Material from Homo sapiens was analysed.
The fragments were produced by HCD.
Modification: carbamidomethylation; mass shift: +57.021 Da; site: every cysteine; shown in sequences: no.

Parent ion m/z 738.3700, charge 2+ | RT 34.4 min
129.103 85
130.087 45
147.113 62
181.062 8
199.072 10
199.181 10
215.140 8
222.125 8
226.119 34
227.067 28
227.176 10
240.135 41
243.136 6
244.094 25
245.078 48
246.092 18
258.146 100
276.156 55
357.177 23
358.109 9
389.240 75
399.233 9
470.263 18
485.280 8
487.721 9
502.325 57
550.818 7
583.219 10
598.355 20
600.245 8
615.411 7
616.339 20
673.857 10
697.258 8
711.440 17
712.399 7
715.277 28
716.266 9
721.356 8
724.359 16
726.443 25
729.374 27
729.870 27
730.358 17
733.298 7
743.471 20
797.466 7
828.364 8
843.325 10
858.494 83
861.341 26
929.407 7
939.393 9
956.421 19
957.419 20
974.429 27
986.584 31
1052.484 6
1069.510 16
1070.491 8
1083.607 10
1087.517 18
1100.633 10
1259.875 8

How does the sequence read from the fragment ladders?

Taking the precursor at m/z 738.3700 with its charge of 2+, we get a neutral mass of 1474.725 Da.

Here is the y series, read from the C-terminus and starting from water plus a proton (19.018):
y1 147.113: +128.095 = K
y2 276.156: +129.043 = E
y3 389.240: +113.084 = L/I
y4 502.325: +113.085 = L/I
y5 615.411: +113.086 = L/I
y6 743.471: +128.060 = Q
y7 858.494: +115.023 = D
y8 986.584: +128.090 = K
y9 1100.633: +114.049 = N
Whole peptide (MH+) minus the last y ion: 375.10 = an unassigned stretch

b ladder (N-terminus first), start = proton (1.007):
b2 245.078: +244.071 = a gap, perhaps D + E, or M(+15.99) + P
b? 861.341: +616.263 = an unassigned stretch
b? 974.429: +113.088 = L/I
b? 1087.517: +113.088 = L/I
MH+ - H2O - last b ion: 370.21 = an unassigned stretch

Given the precursor mass, the b ion at 245.078 and the y ion at 1100.633 break bonds that are 131.03 apart: M

Combined: {244.071}MNKDQLLLEK. These steps give only the mass of each gap. Each L may be isoleucine.

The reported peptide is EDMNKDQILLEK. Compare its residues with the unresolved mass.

ED accounts for the 244.071 gap (calc. 244.070).
Peptide mass: 1474.734 Da (calculated).

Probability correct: 0.90
Fragment assignments: 129.103 = y1-H2O | 130.087 = y1-NH3 | 147.113 = y1 | 199.181 = int. IL-CO | 215.140 = int. LE-CO | 227.067 = b2-H2O | 227.176 = int. IL | 243.136 = int. LE | 244.094 = int. DQ | 245.078 = b2 | 246.092 = int. MN | 258.146 = y2-H2O | 276.156 = y2 | 357.177 = int. DQI | 358.109 = b3-H2O | 389.240 = y3 | 470.263 = int. DQIL | 485.280 = y8-NH3++ | 487.721 = b8++ | 502.325 = y4 | 550.818 = y9++ | 600.245 = b5-H2O | 615.411 = y5 | 616.339 = y10++ | 673.857 = y11++ | 715.277 = b6-H2O | 716.266 = b6-NH3 | 726.443 = y6-NH3 | 729.374 = prec-H2O++ | 729.870 = prec-NH3++ | 743.471 = y6 | 843.325 = b7-H2O | 858.494 = y7 | 861.341 = b7 | 956.421 = b8-H2O | 957.419 = b8-H2O isotope | 974.429 = b8 | 986.584 = y8 | 1069.510 = b9-H2O | 1070.491 = b9-NH3 | 1083.607 = y9-NH3 | 1087.517 = b9 | 1100.633 = y9